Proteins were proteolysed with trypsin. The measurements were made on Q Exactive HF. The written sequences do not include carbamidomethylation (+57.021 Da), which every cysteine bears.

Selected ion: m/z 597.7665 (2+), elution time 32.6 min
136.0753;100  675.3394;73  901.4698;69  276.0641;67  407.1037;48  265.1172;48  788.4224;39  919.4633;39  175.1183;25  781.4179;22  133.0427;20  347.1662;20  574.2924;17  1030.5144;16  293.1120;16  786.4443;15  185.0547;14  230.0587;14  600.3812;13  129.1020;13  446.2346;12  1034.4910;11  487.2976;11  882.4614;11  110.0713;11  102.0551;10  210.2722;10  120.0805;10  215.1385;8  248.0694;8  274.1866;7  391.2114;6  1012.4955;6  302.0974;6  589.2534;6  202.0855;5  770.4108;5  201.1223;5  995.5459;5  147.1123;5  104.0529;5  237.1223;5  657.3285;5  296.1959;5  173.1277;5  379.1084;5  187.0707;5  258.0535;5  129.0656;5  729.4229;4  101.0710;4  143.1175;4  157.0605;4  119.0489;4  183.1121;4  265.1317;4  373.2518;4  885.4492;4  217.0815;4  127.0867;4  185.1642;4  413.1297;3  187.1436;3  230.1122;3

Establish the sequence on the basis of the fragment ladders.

For the precursor at m/z 597.7665 in charge state 2+, the neutral mass is 1193.518 Da.

The y ions, taken from the C-terminus, build up from water plus a proton (19.018):
y1 175.1183: +156.1005 = R
y3 347.1662: +172.0479 = a mass that would fit D + G
y4 446.2346: +99.0684 = V
y5 574.2924: +128.0578 = Q
y6 675.3394: +101.0470 = T
y7 788.4224: +113.0830 = L/I
y8 919.4633: +131.0409 = M
y9 1034.4910: +115.0277 = D
Between the last y ion and the whole peptide (MH+): 160.03 = C(+57.02)

Reading from the N-terminal end, the b series starts at a proton (1.007):
b2 276.0641: +275.0568 = a mass that would fit C(+57.02) + D
b3 407.1037: +131.0396 = M

Partial sequence: CDMLTQV<gap 172.0479>R. L is written for L/I.

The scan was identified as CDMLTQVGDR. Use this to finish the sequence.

GD accounts for the 172.0479 gap (calc. 172.048).
Its calculated mass is 1193.517 Da, and the precursor gives 1193.518.

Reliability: 99%
Peak identities:
ion	m/z
y6	675.3394
b2	276.0641
b3	407.1037
y7	788.4224
y8	919.4633
y1	175.1183
a1	133.0427
y3	347.1662
y5	574.2924
y4	446.2346
y9	1034.4910
internal LT	215.1385
a2	248.0694
precursor-NH3 2+	589.2534
y7-H2O	770.4108
imm(M)	104.0529
y6-H2O	657.3285
a3	379.1084
b2-H2O	258.0535
imm(Q)	101.0710
internal LT-CO	187.1436
internal TQ	230.1122